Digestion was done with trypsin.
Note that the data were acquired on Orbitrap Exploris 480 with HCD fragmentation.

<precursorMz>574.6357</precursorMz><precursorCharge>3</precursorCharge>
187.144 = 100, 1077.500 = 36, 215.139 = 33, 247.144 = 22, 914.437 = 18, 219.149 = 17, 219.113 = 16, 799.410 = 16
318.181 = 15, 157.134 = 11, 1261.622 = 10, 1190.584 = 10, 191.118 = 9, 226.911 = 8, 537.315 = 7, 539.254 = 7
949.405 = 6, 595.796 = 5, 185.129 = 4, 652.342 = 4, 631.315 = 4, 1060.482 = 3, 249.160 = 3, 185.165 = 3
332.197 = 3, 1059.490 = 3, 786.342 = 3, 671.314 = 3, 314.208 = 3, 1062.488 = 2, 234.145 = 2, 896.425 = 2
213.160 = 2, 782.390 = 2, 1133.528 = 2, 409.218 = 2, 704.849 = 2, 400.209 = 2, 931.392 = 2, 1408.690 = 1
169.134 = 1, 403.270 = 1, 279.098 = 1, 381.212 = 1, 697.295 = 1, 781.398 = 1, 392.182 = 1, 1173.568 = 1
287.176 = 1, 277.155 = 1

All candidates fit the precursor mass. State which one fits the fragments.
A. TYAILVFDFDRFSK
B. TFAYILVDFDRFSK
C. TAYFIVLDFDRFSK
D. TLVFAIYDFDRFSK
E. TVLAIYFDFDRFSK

Chosen: D (TLVFAIYDFDRFSK).

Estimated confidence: very high
Peak assignments: 187.144 a(2) | 1077.500 y(8) | 215.139 b(2) | 247.144 int VF | 914.437 y(7) | 219.149 int VF-CO | 219.113 int FA | 799.410 y(6) | 318.181 int VFA | 157.134 int AI-CO | 1261.622 y(10) | 1190.584 y(9) | 191.118 int FA-CO | 537.315 y(4) | 539.254 y(8)^2+ | 595.796 y(9)^2+ | 185.129 int AI | 652.342 y(5) | 631.315 y(10)^2+ | 1060.482 y(8)-NH3 | 249.160 int IY-CO | 185.165 int LV-CO | 332.197 int FAI | 1059.490 y(8)-H2O | 314.208 b(3) | 234.145 y(2) | 896.425 y(7)-H2O | 213.160 int LV | 782.390 y(6)-NH3 | 704.849 y(11)^2+ | 400.209 y(6)^2+ | 1408.690 y(11) | 279.098 int YD | 381.212 y(3) | 781.398 y(6)-H2O | 392.182 int IYD | 1173.568 y(9)-NH3 | 277.155 int IY